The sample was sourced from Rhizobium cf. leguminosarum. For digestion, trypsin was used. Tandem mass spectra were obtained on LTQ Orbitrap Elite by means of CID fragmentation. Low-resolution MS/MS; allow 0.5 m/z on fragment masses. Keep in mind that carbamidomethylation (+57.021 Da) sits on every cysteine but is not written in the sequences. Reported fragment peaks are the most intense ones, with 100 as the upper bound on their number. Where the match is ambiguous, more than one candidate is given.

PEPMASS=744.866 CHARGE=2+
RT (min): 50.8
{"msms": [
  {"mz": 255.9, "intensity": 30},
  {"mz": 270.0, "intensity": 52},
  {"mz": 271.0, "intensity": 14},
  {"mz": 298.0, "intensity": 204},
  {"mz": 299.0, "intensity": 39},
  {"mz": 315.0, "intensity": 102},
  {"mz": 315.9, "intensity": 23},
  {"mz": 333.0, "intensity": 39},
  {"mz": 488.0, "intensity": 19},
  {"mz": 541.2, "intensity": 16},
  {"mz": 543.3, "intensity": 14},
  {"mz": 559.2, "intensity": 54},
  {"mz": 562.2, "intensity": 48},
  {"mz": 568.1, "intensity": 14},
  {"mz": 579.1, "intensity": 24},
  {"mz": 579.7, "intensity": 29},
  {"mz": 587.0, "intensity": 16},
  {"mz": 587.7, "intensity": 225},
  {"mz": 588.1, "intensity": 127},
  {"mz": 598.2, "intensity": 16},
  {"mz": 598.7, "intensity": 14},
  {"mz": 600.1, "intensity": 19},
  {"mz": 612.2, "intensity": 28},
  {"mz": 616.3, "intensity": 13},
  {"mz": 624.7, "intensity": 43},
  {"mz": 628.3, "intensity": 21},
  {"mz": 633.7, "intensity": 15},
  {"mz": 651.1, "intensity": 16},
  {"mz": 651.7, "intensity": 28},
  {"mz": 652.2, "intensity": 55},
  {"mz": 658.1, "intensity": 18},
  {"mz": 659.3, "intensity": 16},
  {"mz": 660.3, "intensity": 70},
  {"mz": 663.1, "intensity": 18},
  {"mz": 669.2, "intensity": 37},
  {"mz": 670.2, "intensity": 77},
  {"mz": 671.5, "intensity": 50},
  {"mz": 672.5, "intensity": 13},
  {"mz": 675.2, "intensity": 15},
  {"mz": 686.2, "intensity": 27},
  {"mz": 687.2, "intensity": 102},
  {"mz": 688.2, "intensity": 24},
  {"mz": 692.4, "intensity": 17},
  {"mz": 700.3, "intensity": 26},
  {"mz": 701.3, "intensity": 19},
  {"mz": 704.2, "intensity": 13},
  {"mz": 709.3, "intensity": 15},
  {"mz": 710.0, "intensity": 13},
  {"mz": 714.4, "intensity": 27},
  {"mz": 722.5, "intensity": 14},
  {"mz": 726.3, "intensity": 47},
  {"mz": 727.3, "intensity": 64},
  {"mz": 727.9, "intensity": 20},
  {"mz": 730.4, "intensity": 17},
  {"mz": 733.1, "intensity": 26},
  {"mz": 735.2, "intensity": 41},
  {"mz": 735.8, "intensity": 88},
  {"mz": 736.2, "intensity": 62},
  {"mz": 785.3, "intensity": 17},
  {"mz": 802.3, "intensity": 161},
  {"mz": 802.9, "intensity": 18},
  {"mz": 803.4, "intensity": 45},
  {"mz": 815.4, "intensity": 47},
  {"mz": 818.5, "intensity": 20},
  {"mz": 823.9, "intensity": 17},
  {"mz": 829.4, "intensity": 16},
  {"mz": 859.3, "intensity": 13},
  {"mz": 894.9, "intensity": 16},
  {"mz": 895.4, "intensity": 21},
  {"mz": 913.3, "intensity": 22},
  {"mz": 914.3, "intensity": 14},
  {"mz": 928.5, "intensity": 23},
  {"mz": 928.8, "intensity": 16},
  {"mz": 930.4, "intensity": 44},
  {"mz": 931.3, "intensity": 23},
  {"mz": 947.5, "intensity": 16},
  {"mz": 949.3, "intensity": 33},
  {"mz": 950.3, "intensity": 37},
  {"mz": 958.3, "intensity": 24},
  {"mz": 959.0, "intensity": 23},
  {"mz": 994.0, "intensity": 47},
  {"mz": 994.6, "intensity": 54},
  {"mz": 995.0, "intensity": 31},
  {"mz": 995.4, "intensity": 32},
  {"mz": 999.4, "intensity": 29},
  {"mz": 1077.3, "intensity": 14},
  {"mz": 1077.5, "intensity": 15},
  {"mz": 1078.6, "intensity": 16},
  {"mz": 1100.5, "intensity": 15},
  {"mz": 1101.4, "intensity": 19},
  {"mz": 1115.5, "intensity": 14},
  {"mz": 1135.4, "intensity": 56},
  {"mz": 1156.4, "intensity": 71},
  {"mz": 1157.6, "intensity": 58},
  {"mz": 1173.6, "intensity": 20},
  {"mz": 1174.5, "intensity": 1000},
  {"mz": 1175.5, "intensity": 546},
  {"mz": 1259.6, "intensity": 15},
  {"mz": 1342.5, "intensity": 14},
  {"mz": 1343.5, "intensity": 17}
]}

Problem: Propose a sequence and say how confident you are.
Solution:
1. WKPQFDQPEWK (high, 99%)

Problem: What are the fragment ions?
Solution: [(1174.5, "y_9"), (1175.5, "y_9 M+1"), (587.7, "y_9++"), (298.0, "b_2-NH3"), (802.3, "b_6 or y_6"), (315.0, "b_2"), (687.2, "y_5 or b_5"), (735.8, "precursor-H2O++"), (559.2, "y_4"), (930.4, "b_7"), (333.0, "y_2"), (949.3, "y_7"), (999.4, "a_8"), (651.7, "y_10++"), (913.3, "b_7-NH3"), (914.3, "b_7-NH3 M+1")]

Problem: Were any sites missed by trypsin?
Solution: None present.

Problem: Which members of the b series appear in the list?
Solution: b2 and b7.

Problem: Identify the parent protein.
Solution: Sugar ABC transporter substrate-binding protein (ELH90_01580, A0A7M3DPD1, Rhizobium leguminosarum), residues 211 to 221; the same sequence is also encoded elsewhere (other genes: 20).

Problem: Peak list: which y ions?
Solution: y2, y4, y7, y9 and y10.